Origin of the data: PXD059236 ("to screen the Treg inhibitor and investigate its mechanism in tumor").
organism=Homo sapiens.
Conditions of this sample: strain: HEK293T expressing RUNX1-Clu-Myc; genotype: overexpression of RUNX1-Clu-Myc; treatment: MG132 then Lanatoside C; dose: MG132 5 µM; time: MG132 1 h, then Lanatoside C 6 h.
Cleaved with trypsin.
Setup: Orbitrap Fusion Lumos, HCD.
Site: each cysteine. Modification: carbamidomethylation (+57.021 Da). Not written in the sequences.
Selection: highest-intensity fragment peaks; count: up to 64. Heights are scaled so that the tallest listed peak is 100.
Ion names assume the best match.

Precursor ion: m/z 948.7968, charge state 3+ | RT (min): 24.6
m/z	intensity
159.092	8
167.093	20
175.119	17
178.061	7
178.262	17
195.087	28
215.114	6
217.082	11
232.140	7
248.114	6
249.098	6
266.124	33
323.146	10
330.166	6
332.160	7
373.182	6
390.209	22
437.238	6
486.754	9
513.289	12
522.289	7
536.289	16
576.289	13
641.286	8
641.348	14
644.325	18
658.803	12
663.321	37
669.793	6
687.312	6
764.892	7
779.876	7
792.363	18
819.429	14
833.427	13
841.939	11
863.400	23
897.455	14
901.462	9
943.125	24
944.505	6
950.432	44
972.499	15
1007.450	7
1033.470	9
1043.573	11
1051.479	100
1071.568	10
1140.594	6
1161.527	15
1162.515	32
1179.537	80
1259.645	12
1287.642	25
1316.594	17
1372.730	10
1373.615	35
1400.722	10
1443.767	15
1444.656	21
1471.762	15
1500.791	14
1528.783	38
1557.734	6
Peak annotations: 159.09 immonium W, 167.09 internal GH-CO, 175.12 y(1), 195.09 internal GH, 215.11 y(2)-NH3, 217.08 internal SE, 232.14 y(2), 266.12 internal HQ, 323.15 internal GHQ, 330.17 internal SEL, 332.16 y(6)^2+, 373.18 y(4)-NH3, 390.21 y(4), 486.75 b(8)^2+, 513.29 b(4), 536.29 b(9)^2+, 576.29 y(5), 641.35 b(5), 644.33 b(11)^2+, 658.80 y(12)^2+, 663.32 y(6), 687.31 y(13)^2+, 764.89 b(14)^2+, 792.36 y(7), 833.43 b(15)^2+, 863.40 y(8), 897.46 b(16)^2+, 901.46 b(7), 943.13 prec-NH3^3+, 944.51 a(8), 950.43 y(9), 972.50 b(8), 1033.47 y(10)-H2O, 1043.57 a(9), 1051.48 y(10), 1071.57 b(9), 1140.59 b(10)-H2O, 1161.53 y(11)-H2O, 1162.52 y(11)-NH3, 1179.54 y(11), 1259.65 a(11), 1287.64 b(11), 1316.59 y(12), 1372.73 a(12), 1373.62 y(13), 1400.72 b(12), 1443.77 a(13), 1444.66 y(14), 1471.76 b(13), 1500.79 a(14), 1528.78 b(14), 1557.73 y(15)
Assignment: KNNRQPYAVSELAGHQTSAESWGTGR
P(correct): 0.99
Elemental formula: C120H186N40O41
Matched intensity: 90%
Backbone bonds with an ion: 19 of 25
Protein's organism: Homo sapiens
Measured neutral mass: 2843.369 Da
Stretches of unproven order: K1-R4, P6-Y7, S10-E11, G23-T24